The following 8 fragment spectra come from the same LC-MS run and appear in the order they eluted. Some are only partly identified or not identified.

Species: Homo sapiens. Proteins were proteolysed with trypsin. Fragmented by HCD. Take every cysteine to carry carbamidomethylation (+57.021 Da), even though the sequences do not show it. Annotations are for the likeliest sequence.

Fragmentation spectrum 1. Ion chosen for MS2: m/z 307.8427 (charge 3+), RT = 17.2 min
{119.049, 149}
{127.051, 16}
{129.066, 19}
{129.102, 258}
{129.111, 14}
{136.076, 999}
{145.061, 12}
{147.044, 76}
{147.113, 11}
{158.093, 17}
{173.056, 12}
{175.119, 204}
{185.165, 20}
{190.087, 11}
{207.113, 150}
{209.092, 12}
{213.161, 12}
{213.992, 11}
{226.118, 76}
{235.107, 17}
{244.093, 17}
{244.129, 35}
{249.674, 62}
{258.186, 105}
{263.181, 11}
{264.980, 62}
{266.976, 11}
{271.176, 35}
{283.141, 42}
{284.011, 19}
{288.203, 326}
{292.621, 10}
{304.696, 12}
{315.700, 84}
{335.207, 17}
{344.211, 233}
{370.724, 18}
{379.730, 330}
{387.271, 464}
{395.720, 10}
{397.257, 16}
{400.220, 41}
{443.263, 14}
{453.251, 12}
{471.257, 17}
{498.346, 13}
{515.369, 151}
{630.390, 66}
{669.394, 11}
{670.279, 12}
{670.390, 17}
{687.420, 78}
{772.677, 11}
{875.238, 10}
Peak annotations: 175.119 y1; 288.203 y2; 387.271 y3; 515.369 y4; 258.186 y4++; 630.390 y5; 315.700 y5++; 687.420 y6; 344.211 y6++; 379.730 y7++; 235.107 b2; 158.093 y1-NH3; 271.176 y2-NH3; 249.674 y4-NH3++; 670.390 y6-NH3; 335.207 y6-H2O++; 370.724 y7-H2O++; 207.113 a2; 129.066 int(AG); 145.061 int(GD-CO); 173.056 int(GD); 185.165 int(VI-CO); 213.161 int(VI); 244.093 int(AGD); 244.129 int(DK); 400.220 int(GDKV); 136.076 immonium Y
Plausible peptides: {"YAGDKVIR": "99%"}
Formula: C41H68N12O12
Order not shown by the fragments: none

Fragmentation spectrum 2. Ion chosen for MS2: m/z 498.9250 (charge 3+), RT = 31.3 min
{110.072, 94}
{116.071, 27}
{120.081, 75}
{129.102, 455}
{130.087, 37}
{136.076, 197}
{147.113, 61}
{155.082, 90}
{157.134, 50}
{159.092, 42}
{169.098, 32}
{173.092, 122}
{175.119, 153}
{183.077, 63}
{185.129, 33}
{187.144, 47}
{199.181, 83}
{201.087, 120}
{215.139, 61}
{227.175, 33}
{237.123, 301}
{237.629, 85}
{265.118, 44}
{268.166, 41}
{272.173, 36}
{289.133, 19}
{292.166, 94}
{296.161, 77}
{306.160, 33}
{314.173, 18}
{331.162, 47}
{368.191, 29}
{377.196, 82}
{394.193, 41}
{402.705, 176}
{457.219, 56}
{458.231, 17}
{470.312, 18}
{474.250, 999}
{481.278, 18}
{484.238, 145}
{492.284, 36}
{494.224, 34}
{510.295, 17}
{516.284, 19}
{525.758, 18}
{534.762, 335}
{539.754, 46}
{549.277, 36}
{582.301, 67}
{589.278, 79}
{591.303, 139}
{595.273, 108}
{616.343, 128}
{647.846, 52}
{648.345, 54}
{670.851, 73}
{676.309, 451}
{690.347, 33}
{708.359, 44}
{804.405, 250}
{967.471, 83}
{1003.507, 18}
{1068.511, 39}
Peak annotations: 175.119 y1; 306.160 y2; 377.196 y3; 474.250 y4; 237.629 y4++; 589.278 y5; 676.309 y6; 804.405 y7; 402.705 y7++; 967.471 y8; 484.238 y8++; 1068.511 y9; 534.762 y9++; 591.303 y10++; 647.846 y11++; 201.087 b2; 314.173 b3; 289.133 y2-NH3; 457.219 y4-NH3; 394.193 y7-NH3++; 525.758 y9-H2O++; 582.301 y10-H2O++; 183.077 b2-H2O; 296.161 b3-H2O; 510.295 b5-H2O; 1003.507 b9-H2O; 173.092 a2; 157.134 int(AL-CO); 169.098 int(PA); 185.129 int(AL); 187.144 int(LT-CO); 199.181 int(LL-CO); 215.139 int(LT); 227.175 int(LL); 237.123 int(TY-CO); 265.118 int(TY); 292.166 int(YK); 331.162 int(KSD); 494.224 int(YKSD); 136.076 immonium Y; 648.345 y11++ 13C
Plausible peptides: {"EALLTYKSDPAMR": "99%"}
Formula: C65H107N17O21S
Order not shown by the fragments: E1-A2

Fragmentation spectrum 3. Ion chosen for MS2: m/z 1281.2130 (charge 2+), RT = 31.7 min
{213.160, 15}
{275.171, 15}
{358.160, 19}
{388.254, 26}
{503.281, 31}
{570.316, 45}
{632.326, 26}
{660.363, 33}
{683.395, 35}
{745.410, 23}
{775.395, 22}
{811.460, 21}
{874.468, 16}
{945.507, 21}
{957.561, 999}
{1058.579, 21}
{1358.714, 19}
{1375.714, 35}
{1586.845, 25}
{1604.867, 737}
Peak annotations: 275.171 y2; 388.254 y3; 503.281 y4; 632.326 y5; 745.410 y6; 957.561 y8; 1604.867 b14; 1586.845 b14-H2O; 213.160 int(VL); 358.160 int(IED)
Plausible peptides: {"ALLAFLQEAN(deam)IQYKVLIEDLQK": "35%", "ALLAFLQ(deam)EANIQYKVLIEDLQK": "25%", "ALLAFLQEANIQ(deam)YKVLIEDLQK": "25%"}
Same sequence; the site is what is uncertain.

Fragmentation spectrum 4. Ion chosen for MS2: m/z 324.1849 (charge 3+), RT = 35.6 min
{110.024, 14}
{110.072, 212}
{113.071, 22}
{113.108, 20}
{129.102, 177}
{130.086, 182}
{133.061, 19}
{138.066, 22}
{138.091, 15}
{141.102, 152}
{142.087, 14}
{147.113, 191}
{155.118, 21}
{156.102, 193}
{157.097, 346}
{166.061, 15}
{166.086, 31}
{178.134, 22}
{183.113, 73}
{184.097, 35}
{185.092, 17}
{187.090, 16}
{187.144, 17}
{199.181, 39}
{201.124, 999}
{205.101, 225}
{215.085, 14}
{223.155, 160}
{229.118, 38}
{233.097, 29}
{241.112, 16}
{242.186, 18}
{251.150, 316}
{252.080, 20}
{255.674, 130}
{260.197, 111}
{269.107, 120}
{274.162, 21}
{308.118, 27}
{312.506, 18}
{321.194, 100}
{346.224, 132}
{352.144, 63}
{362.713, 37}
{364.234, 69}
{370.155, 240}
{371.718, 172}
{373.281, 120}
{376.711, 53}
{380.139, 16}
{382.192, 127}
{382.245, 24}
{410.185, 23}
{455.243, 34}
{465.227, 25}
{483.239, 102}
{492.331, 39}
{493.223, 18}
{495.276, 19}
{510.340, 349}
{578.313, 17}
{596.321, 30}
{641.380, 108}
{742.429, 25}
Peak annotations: 147.113 y1; 260.197 y2; 373.281 y3; 187.144 y3++; 510.340 y4; 255.674 y4++; 641.380 y5; 321.194 y5++; 742.429 y6; 371.718 y6++; 229.118 b2; 129.102 y1-H2O; 130.086 y1-NH3; 242.186 y2-H2O; 492.331 y4-H2O; 362.713 y6-H2O++; 201.124 a2; 205.101 int(TM-CO); 215.085 int(TM-H2O); 223.155 int(HL-CO); 233.097 int(TM); 241.112 int(MH-CO); 251.150 int(HL); 269.107 int(MH); 352.144 int(TMH-H2O); 364.234 int(HLL); 370.155 int(TMH); 382.192 int(MHL); 483.239 int(ITMH); 495.276 int(MHLL); 110.072 immonium H
Plausible peptides: {"N(deam)ITMHLLK": "99%"}
Formula: C43H75N11O12S
Order not shown by the fragments: N1-I2

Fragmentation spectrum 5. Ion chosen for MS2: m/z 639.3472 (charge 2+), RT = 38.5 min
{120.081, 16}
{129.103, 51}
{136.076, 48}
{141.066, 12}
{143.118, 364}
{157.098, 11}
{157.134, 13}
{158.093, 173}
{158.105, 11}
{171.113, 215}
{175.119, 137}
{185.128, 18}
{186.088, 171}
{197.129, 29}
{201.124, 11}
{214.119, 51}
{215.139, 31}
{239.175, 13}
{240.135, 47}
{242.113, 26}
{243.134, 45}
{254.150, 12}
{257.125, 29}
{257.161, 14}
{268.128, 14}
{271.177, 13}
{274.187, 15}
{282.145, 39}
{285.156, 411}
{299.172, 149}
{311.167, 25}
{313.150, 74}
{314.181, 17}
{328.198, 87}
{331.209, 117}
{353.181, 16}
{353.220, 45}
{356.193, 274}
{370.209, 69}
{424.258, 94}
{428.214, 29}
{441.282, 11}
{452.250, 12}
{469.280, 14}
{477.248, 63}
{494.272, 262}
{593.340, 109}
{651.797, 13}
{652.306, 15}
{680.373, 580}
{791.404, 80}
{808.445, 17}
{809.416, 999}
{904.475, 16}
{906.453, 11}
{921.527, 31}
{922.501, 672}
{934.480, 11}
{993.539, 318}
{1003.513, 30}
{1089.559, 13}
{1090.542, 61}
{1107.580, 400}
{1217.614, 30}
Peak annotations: 175.119 y1; 274.187 y2; 331.209 y3; 494.272 y4; 593.340 y5; 680.373 y6; 809.416 y7; 922.501 y8; 993.539 y9; 1107.580 y10; 171.113 b2; 285.156 b3; 356.193 b4; 469.280 b5; 158.093 y1-NH3; 314.181 y3-NH3; 477.248 y4-NH3; 791.404 y7-H2O; 268.128 b3-NH3; 452.250 b5-NH3; 143.118 a2; 257.161 a3; 328.198 a4; 441.282 a5; 129.103 int(GV-CO); 157.098 int(GV); 157.134 int(AL-CO); 185.128 int(AL); 186.088 int(NA); 214.119 int(VN); 215.139 int(LQ(deam)-CO); 243.134 int(LQ(deam)); 299.172 int(NAL); 428.214 int(NALQ(deam)); 136.076 immonium Y
Plausible peptides: {"AVNALQ(deam)SVYGVR": "99%"}
Formula: C56H92N16O18
Order not shown by the fragments: A1-V2

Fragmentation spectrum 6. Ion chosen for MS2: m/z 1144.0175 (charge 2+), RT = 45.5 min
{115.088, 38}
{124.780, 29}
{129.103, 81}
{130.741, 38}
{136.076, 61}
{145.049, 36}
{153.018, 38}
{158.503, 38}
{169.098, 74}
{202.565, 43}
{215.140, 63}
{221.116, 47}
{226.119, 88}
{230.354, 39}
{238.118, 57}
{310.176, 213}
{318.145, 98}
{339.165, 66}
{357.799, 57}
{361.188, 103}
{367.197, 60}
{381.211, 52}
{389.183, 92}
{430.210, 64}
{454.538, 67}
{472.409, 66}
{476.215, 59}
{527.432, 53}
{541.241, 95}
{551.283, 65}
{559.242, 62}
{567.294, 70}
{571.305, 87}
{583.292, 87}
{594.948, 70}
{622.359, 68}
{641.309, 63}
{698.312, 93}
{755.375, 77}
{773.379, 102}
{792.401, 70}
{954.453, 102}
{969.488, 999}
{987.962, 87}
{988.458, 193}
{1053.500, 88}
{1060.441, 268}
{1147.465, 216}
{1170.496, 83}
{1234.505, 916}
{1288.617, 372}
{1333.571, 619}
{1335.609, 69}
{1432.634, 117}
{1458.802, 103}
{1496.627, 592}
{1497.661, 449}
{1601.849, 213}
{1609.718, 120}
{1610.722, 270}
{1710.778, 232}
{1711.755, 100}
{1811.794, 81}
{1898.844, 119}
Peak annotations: 310.176 y2; 381.211 y3; 567.294 y4; 1060.441 y9; 1147.465 y10; 1234.505 y11; 1333.571 y12; 1496.627 y13; 1609.718 y14; 1710.778 y15; 1811.794 y16; 1898.844 y17; 318.145 b3; 389.183 b4; 476.215 b5; 954.453 b9; 129.103 y1-H2O; 1432.634 y13-CH4SO; 559.242 b6-H2O; 773.379 b8-H2O; 361.188 a4; 169.098 int(PA); 215.140 int(TL); 226.119 int(GPA); 571.305 int(PASTTL); 136.076 immonium Y
Plausible peptides: {"YGPASTTLYVSSGSSM(ox)DWAYK": "98%"}
Formula: C102H147N23O35S
Order not shown by the fragments: Y1-P3, G13-D17, Y20-K21

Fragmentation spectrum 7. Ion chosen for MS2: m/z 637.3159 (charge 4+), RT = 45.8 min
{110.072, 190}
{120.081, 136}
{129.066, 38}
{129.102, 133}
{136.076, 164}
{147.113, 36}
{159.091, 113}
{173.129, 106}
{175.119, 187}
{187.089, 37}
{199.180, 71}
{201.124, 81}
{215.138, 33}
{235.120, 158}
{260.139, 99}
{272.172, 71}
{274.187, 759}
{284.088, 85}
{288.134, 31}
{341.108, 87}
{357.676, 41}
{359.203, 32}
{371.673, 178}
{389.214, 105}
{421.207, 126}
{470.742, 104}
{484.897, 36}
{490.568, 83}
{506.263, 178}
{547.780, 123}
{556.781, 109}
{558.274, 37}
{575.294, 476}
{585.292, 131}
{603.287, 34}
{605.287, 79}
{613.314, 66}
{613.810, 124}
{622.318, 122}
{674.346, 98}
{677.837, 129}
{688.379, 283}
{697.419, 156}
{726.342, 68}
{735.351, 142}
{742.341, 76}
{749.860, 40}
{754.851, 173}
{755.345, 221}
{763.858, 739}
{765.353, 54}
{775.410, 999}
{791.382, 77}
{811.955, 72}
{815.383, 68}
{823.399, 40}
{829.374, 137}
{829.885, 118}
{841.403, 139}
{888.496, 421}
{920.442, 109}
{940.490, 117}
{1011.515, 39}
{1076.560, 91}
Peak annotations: 175.119 y1; 274.187 y2; 389.214 y3; 575.294 y4; 688.379 y5; 775.410 y6; 888.496 y7; 1076.560 y9; 235.120 b2; 605.287 b5; 742.341 b6; 371.673 b6++; 841.403 b7; 421.207 b7++; 940.490 b8; 470.742 b8++; 1011.515 b9; 506.263 b9++; 556.781 b10++; 585.292 b11++; 613.810 b12++; 677.837 b13++; 735.351 b14++; 490.568 b14+++; 763.858 b15++; 829.374 b16++; 558.274 y4-NH3; 823.399 b7-H2O; 547.780 b10-H2O++; 726.342 b14-H2O++; 754.851 b15-H2O++; 755.345 b15-NH3++; 920.442 b18-H2O++; 173.129 int(LS-CO); 201.124 int(LS); 110.072 immonium H; 159.091 immonium W
Plausible peptides: {"HPNQQHVVATGGQDGMLSIWDVR at M+1": "90%"}
Formula: C109H169N35O34S
Order not shown by the fragments: H1-P2, N3-Q5

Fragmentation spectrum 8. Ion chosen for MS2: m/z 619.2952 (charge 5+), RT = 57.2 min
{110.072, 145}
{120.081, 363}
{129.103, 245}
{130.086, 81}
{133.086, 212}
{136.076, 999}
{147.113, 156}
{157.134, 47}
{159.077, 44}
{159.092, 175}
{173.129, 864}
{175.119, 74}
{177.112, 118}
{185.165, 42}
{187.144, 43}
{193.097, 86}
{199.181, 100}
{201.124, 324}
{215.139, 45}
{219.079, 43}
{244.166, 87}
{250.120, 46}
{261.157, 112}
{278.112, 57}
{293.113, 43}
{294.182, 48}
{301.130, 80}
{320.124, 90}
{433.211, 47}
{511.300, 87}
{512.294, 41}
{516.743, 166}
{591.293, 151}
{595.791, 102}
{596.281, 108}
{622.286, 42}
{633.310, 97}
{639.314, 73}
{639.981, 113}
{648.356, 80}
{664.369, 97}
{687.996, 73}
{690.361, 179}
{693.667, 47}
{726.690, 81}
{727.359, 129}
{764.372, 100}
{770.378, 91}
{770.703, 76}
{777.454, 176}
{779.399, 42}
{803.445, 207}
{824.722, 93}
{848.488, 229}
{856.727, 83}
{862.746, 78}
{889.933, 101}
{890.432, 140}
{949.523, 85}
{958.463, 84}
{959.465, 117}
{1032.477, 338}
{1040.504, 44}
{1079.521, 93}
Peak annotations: 147.113 y1; 261.157 y2; 511.300 y4; 648.356 y5; 779.399 y6; 1079.521 y8; 889.933 y14++; 958.463 y15++; 639.314 y15+++; 693.667 y16+++; 726.690 y17+++; 201.124 b2; 622.286 b6; 129.103 y1-H2O; 130.086 y1-NH3; 173.129 a2; 250.120 int(YN-CO); 278.112 int(YN); 293.113 int(YE); 301.130 int(YH); 110.072 immonium H; 136.076 immonium Y; 159.092 immonium W; 890.432 y14++ 13C
Plausible peptides: {"SLSGYNYEVYHSLEEIQNWMHHLNK at M+1": "90%"}
Formula: C139H199N37O42S
Order not shown by the fragments: S1-L2, S3-N6, Y7-E8, S12-Q17, N18-W19, H22-L23